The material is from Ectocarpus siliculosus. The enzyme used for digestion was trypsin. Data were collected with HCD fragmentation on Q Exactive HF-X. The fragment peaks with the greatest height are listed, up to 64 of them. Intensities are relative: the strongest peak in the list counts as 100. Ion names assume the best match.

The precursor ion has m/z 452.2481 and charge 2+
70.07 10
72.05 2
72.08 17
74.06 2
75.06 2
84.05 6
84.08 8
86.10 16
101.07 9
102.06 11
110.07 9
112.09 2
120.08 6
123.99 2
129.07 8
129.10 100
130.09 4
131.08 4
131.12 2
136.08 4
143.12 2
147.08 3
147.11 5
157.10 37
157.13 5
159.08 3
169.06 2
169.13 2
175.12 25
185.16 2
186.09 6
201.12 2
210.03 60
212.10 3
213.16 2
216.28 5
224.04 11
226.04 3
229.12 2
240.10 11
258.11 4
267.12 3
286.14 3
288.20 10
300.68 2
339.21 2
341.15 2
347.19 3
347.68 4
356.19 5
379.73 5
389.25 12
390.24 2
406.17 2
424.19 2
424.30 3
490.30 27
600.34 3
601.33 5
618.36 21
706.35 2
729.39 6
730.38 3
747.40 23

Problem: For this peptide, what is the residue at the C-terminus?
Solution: R (arginine).

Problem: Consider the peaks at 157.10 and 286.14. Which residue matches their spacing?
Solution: The peaks are 129.04 apart, matching glutamate (E) with residue mass 129.04.

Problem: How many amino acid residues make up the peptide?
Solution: The peptide is 8 residues long.

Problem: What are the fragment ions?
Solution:
imm(V) 72.08
imm(T) 74.06
imm(E-H2O) 84.05
imm(L/I) 86.10
imm(Q) 101.07
imm(E) 102.06
imm(R-NH3) 112.09
a2 129.10
b2 157.10
y1 175.12
int(VE-CO) 201.12
int(VE) 229.12
int(EQ-H2O) 240.10
int(EQ) 258.11
b3 286.14
y2 288.20
y5-H2O^2 300.68
y3 389.25
y4 490.30
y5-H2O 600.34
y5-NH3 601.33
y5 618.36
y6 747.40

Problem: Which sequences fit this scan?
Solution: GVEQTTIR, high, 99%

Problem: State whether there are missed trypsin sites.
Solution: None present.

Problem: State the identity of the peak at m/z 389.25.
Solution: Ion: y3. m/z: 389.25. Corresponds to the last 3 residues (TIR), charge 1+.

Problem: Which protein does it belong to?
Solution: Similar to Uncharacterized protein conserved in bacteria with a cystatin-like fold (Esi_0030_0111, D8LKJ7), residues 90 to 97.